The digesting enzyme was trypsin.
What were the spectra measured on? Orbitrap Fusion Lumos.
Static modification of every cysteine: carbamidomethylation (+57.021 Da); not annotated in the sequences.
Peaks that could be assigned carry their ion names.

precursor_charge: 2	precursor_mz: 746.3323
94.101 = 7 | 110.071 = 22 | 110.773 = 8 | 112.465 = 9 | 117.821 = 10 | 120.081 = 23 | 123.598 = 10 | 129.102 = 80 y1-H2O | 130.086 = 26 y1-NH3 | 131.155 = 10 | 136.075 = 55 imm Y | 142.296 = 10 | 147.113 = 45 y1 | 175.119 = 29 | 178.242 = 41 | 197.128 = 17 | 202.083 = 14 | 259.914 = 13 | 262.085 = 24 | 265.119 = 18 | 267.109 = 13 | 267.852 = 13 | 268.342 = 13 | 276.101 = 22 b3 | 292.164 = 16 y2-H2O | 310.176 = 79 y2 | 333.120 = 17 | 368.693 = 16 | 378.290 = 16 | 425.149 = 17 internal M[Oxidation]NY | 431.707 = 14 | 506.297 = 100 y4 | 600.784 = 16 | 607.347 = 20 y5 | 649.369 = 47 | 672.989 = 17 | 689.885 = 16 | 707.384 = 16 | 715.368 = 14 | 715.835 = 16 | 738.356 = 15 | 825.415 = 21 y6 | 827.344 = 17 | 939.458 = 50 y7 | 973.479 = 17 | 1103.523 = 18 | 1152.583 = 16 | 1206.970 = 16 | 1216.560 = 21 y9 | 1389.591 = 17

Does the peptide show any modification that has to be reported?
Yes, record oxidation on M3 and dioxidation on W7.

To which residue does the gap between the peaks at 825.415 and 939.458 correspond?
The gap comes to 114.043. The residue that fits is asparagine (N), residue mass 114.043.

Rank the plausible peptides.
GAM[Oxidation]NYNW[Dioxidation]TPVYK
Reliability: strong, 90%